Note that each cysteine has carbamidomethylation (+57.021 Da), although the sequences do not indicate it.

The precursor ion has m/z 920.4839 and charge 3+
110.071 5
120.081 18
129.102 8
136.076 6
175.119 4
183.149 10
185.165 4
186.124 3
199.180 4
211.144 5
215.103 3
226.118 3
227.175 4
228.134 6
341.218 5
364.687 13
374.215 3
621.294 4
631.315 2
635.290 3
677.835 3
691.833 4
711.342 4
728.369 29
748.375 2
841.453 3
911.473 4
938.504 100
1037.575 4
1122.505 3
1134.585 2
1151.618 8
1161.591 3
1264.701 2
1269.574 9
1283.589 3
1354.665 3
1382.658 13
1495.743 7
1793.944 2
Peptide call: VDFSLSSDRDFILLNVPIPQEQAR (confident, 99%)
Calculated monoisotopic mass: 2758.4290 Da; Matched intensity: 87%; Cleavages seen: 13 of 23; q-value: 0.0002; Stretches of unproven order: V1-D2, F3-D10, Q20-E21, Q22-A23
Peak identities:
110.071 5 unknown
120.081 18 immonium F
129.102 8 unknown
136.076 6 unknown
175.119 4 y1
183.149 10 PI-CO internal
185.165 4 unknown
186.124 3 unknown
199.180 4 IL-CO internal
211.144 5 PI internal
215.103 3 b2
226.118 3 PQ internal
227.175 4 IL internal
228.134 6 LN internal
341.218 5 LLN internal
364.687 13 y6 2+
374.215 3 y3
621.294 4 unknown
631.315 2 y5
635.290 3 b11 2+
677.835 3 unknown
691.833 4 b12 2+
711.342 4 y6-NH3
728.369 29 y6
748.375 2 b13 2+
841.453 3 y7
911.473 4 b16 2+
938.504 100 y8
1037.575 4 y9
1122.505 3 b10
1134.585 2 y10-NH3
1151.618 8 y10
1161.591 3 unknown
1264.701 2 y11
1269.574 9 b11
1283.589 3 unknown
1354.665 3 a12
1382.658 13 b12
1495.743 7 b13
1793.944 2 unknown

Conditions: Digestion: trypsin. Instrument | Q Exactive HF-X.